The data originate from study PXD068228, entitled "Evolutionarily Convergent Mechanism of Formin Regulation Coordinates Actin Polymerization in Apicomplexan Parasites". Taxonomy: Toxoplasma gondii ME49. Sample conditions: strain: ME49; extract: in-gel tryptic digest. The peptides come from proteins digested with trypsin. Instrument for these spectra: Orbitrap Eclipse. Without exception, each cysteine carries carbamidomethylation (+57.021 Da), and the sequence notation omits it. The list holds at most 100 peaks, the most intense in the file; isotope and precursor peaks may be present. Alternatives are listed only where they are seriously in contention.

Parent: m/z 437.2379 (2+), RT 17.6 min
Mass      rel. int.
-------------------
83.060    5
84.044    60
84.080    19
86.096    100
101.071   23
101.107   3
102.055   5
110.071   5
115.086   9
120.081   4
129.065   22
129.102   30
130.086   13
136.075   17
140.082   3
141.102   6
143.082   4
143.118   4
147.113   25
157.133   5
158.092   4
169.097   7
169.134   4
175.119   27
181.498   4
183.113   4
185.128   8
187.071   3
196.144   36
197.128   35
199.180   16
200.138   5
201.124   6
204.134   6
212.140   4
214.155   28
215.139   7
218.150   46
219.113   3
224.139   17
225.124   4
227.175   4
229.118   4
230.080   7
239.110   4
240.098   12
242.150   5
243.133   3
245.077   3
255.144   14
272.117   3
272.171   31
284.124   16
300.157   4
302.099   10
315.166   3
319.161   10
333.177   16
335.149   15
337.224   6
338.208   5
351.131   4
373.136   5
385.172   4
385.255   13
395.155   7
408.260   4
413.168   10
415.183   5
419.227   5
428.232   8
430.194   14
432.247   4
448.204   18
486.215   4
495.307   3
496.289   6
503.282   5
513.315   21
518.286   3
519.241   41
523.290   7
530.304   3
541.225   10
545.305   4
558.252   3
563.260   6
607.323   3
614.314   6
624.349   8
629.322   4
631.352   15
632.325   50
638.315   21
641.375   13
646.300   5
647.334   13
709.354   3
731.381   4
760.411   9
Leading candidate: QILADDAK, probability 99%
Share of listed intensity explained: 52% | Protein: MIF4G domain-containing protein (TGME49_269180, S8GIM9) | Order taken from the database: Q1-I2
Fragment annotation: 84.044 Q-NH3 immonium, 84.080 K-NH3 immonium, 86.096 L/I immonium, 101.071 a(1)+, 101.107 K immonium, 129.102 y(1)-H2O+, 130.086 y(1)-NH3+, 147.113 y(1)+, 200.138 y(2)-H2O+, 201.124 y(2)-NH3+, 214.155 a(2)+, 218.150 y(2)+, 224.139 b(2)-H2O+, 225.124 b(2)-NH3+, 242.150 b(2)+, 300.157 internal LAD, 302.099 internal ADD, 315.166 y(3)-H2O+, 333.177 y(3)+, 337.224 b(3)-H2O+, 338.208 b(3)-NH3+, 373.136 internal ADDA, 408.260 b(4)-H2O+, 415.183 internal LADD, 428.232 precursor-H2O++, 430.194 y(4)-H2O+, 448.204 y(4)+, 519.241 y(5)+, 523.290 b(5)-H2O+, 614.314 y(6)-H2O+, 632.325 y(6)+, 638.315 b(6)-H2O+, 709.354 b(7)-H2O+
Probably mixed in: PADEQQQQLPR, charge 3, m/z 437.22; its peaks: 169.097 b(2)+, 175.119 y(1)+, 272.171 y(2)+, 284.124 b(3)+, 385.255 y(3)+, 413.168 b(4)+, 513.315 y(4)+, 541.225 b(5)+, 641.375 y(5)+